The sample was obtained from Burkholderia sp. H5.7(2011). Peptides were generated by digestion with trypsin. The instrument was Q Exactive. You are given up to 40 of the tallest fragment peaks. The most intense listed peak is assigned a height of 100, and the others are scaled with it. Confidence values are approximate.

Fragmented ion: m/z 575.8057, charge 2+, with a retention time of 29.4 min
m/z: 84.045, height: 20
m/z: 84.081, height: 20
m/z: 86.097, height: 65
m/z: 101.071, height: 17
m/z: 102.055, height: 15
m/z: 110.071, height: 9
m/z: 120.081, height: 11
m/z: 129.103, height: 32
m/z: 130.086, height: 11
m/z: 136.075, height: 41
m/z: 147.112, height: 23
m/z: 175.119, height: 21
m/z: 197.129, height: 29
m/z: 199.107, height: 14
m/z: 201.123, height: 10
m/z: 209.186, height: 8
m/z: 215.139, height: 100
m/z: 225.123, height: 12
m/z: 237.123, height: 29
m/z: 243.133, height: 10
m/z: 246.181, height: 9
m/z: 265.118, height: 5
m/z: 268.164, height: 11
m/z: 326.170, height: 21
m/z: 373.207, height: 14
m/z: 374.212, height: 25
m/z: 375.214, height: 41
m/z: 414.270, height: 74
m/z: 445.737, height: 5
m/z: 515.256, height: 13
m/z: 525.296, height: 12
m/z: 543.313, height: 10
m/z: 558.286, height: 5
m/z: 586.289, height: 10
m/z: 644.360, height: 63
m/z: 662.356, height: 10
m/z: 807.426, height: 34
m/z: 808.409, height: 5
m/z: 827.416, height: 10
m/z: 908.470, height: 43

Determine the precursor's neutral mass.
1149.597 Da. Working: subtract the proton mass 1.00728 from the m/z, then multiply by 2.

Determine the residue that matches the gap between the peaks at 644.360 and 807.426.
Gap 163.066: tyrosine (Y), residue mass 163.063.

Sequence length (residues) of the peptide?
Residues: 10.

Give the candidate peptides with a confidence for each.
EITYTEPAVK - 99%

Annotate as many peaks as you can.
y(1) (147.112), y(2) (246.181), y(4) (414.270), y(5) (543.313), y(6) (644.360), y(7) (807.426), y(8) (908.470), b(2) (243.133), y(1)-H2O (129.103), y(1)-NH3 (130.086), y(8)-H2O(2+) (445.737), b(2)-H2O (225.123), b(3)-H2O (326.170), a(1) (102.055), a(2) (215.139), TY-CO internal (237.123), TY internal (265.118), PAV internal (268.164), imm. E-H2O (84.045), imm. K-NH3 (84.081), imm. L/I (86.097), imm. Y (136.075)

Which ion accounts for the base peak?
m/z 215.139 is a(2): the first 2 residues (EI), charge 1+, minus CO.